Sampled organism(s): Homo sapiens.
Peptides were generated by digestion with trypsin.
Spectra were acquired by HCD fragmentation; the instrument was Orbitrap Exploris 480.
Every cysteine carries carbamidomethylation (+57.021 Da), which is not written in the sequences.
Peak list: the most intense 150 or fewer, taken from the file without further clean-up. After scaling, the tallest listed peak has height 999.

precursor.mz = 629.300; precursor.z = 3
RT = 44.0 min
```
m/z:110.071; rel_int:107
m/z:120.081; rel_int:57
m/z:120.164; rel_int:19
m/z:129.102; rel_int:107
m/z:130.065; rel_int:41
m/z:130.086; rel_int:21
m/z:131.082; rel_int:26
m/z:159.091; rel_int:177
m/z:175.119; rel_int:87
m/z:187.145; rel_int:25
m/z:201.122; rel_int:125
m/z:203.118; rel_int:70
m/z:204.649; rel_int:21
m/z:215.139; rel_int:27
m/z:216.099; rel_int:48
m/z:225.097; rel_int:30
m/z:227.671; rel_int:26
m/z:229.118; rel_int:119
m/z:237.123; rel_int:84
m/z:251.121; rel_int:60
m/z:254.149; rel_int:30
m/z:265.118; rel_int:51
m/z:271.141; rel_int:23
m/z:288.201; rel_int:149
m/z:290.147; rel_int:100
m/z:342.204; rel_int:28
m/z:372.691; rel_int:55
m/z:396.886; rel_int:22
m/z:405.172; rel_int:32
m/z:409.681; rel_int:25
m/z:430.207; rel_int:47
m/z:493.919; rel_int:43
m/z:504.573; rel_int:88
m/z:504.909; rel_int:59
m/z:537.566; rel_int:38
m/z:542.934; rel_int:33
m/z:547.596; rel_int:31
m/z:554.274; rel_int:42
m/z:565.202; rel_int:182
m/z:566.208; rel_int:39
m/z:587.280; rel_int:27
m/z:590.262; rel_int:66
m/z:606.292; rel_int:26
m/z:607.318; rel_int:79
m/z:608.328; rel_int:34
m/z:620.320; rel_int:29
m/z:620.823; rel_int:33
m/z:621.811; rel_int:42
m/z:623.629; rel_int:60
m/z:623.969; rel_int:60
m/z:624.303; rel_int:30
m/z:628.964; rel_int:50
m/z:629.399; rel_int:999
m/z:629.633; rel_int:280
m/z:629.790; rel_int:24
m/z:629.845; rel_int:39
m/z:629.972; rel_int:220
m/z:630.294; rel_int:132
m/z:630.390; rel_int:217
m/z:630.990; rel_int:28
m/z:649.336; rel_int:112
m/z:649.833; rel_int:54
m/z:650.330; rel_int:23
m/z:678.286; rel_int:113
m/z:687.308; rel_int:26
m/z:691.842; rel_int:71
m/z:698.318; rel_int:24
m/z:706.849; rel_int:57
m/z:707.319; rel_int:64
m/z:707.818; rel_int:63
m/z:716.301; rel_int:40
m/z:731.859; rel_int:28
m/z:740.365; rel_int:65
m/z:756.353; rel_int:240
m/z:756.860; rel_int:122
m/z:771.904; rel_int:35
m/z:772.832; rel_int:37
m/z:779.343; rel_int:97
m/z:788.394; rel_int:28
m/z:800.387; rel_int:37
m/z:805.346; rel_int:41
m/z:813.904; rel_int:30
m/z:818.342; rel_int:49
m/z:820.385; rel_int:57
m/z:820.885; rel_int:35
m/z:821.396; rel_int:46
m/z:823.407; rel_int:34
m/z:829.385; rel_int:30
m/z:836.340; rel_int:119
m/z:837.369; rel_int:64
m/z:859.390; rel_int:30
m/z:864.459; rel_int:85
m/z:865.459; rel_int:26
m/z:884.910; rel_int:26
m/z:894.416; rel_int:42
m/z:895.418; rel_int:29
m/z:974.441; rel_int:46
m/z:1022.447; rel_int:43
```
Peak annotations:
- y4, 565.202
- imm W, 159.091
- a2, 201.122
- y7, 836.340
- b2, 229.118
- y5, 678.286
- imm H, 110.071
- y2, 290.147
- y6, 779.343
- y1, 175.119
- b8, 864.459
- p-17^3, 623.629
- p-17^3 13C, 623.969
- y14-18^2, 820.385
- y7-18, 818.342
- y8, 1022.447
- b10^2, 554.274
- y12^2, 716.301
- y4 13C, 566.208
- y13^2, 772.832
- y14-18^2 13C, 820.885
- y3, 405.172
- y14^2, 829.385
- p-17^3 13C2, 624.303
- b3, 342.204
- b8 13C, 865.459
- y15-18^2, 884.910
- y7-18^2, 409.681
Candidate: VEILHSGQWGTICDDR
Est. probability: 99%
Chemical formula: C80H124N24O27S; Explained intensity: 28%; Backbone bonds with an ion: 11 of 15; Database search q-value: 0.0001; Source protein: Macrophage scavenger receptor types I and II (MSR1, P21757); Organism: Homo sapiens; Precursor neutral mass: 1884.878 Da